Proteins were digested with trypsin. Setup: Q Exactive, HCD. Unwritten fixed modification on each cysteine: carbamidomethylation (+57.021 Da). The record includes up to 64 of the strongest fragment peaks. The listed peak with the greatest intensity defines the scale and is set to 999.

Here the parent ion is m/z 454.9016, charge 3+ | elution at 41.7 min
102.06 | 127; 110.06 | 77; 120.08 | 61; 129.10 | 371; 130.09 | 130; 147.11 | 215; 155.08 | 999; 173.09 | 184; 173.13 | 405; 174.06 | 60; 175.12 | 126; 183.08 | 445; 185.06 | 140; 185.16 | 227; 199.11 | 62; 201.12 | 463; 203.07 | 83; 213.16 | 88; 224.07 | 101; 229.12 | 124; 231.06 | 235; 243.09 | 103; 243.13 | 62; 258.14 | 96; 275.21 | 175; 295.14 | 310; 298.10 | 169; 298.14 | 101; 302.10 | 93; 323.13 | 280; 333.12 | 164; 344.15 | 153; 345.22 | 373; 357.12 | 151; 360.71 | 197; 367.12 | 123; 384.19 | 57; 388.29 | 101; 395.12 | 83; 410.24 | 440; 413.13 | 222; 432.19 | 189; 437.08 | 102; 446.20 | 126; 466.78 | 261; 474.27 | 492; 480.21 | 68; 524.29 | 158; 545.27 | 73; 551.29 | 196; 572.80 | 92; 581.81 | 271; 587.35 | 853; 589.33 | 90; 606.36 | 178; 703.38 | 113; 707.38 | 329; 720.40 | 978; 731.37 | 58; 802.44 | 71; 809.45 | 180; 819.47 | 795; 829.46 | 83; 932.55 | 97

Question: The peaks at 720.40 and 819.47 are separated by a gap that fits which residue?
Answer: Taking the difference yields 99.07, in agreement with valine (V), residue mass 99.07.

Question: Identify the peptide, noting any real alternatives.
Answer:
1. EADDIVNW(+31.99)LKK - 0.90

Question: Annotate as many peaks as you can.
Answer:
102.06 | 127 [a1]; 110.06 | 77 [?]; 120.08 | 61 [?]; 129.10 | 371 [y1-H2O]; 130.09 | 130 [y1-NH3]; 147.11 | 215 [y1]; 155.08 | 999 [?]; 173.09 | 184 [a2]; 173.13 | 405 [?]; 174.06 | 60 [?]; 175.12 | 126 [?]; 183.08 | 445 [b2-H2O]; 185.06 | 140 [?]; 185.16 | 227 [?]; 199.11 | 62 [?]; 201.12 | 463 [?]; 203.07 | 83 [?]; 213.16 | 88 [?]; 224.07 | 101 [?]; 229.12 | 124 [?]; 231.06 | 235 [?]; 243.09 | 103 [?]; 243.13 | 62 [?]; 258.14 | 96 [?]; 275.21 | 175 [y2]; 295.14 | 310 [?]; 298.10 | 169 [b3-H2O]; 298.14 | 101 [?]; 302.10 | 93 [int ADD]; 323.13 | 280 [?]; 333.12 | 164 [?]; 344.15 | 153 [int DDI]; 345.22 | 373 [?]; 357.12 | 151 [?]; 360.71 | 197 [y5²⁺]; 367.12 | 123 [?]; 384.19 | 57 [?]; 388.29 | 101 [y3]; 395.12 | 83 [?]; 410.24 | 440 [y6²⁺]; 413.13 | 222 [b4-H2O]; 432.19 | 189 [int VNW(+31.99)]; 437.08 | 102 [?]; 446.20 | 126 [int NW(+31.99)L]; 466.78 | 261 [y7²⁺]; 474.27 | 492 [?]; 480.21 | 68 [?]; 524.29 | 158 [y8²⁺]; 545.27 | 73 [int IVNW(+31.99)]; 551.29 | 196 [?]; 572.80 | 92 [y9-H2O²⁺]; 581.81 | 271 [y9²⁺]; 587.35 | 853 [?]; 589.33 | 90 [y4-NH3]; 606.36 | 178 [y4]; 703.38 | 113 [y5-NH3]; 707.38 | 329 [?]; 720.40 | 978 [y5]; 731.37 | 58 [?]; 802.44 | 71 [y6-NH3]; 809.45 | 180 [?]; 819.47 | 795 [y6]; 829.46 | 83 [?]; 932.55 | 97 [y7]

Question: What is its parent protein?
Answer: Protein disulfide-isomerase (P4HB, P07237), residues 121 to 131.

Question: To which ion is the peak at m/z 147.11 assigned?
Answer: You are looking at y1 at m/z 147.11, which corresponds to the last residue (K), charge 1+.

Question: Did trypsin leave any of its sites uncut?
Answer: 1, on the C-terminal side of K10.